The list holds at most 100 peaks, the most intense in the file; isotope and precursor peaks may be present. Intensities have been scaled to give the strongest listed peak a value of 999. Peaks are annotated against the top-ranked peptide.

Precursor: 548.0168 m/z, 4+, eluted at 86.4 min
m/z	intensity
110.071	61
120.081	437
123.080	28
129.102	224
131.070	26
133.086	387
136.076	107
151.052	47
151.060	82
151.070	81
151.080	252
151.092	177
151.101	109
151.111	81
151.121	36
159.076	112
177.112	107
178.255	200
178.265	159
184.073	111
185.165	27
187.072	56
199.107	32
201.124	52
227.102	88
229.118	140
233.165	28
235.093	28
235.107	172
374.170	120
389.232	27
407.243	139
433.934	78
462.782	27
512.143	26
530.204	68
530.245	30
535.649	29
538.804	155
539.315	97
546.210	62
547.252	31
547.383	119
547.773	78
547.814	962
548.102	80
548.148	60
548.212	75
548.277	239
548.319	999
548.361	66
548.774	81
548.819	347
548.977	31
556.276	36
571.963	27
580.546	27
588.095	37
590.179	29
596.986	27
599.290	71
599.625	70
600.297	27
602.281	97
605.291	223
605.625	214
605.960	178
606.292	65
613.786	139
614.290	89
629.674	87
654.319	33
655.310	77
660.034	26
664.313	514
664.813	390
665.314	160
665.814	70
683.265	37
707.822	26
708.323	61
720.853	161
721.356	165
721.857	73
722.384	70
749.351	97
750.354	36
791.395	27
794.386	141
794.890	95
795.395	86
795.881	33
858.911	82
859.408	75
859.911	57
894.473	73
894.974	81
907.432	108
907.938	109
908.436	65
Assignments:
120.081 → immonium F
201.124 → a2
229.118 → b2
235.093 → y2
374.170 → int(FPE)
602.281 → b5
605.291 → y15^3+
605.625 → y15^3+ 13C
605.960 → y15^3+ 13C2
606.292 → y15^3+ 13C3
613.786 → y10^2+
614.290 → y10^2+ 13C
654.319 → y16^3+
655.310 → y11-18^2+
664.313 → y11^2+
664.813 → y11^2+ 13C
665.314 → y11^2+ 13C2
665.814 → y11^2+ 13C3
720.853 → y12^2+
721.356 → a6
749.351 → b6
750.354 → b6 13C
794.386 → y13^2+
794.890 → y13^2+ 13C
795.395 → y13^2+ 13C2
858.911 → y14^2+
859.408 → y14^2+ 13C
859.911 → y14^2+ 13C2
907.432 → y15^2+
907.938 → y15^2+ 13C
908.436 → y15^2+ 13C2
Assignment: IDFPEFLTMMARKMKDTD, 90%
Mods: none | Calculated monoisotopic mass: 2188.0367 Da | Matched intensity: 36% | Bond coverage: 8 of 17 | Protein match: Calmodulin-1 (CALM1, P0DP23) | Position in protein: 64-81 | Order taken from the database: I1-D2, M9-D16, T17-D18

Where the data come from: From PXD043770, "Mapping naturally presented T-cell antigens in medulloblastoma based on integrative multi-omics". The sample material stems from Homo sapiens. Sample details: material: brain tumor tissue; clinical group: medulloblastoma; extract: HLA class II immunoprecipitation (Tü39 and L243). Digestion enzyme: none used. Note that the data were acquired on Orbitrap Fusion Lumos with HCD fragmentation.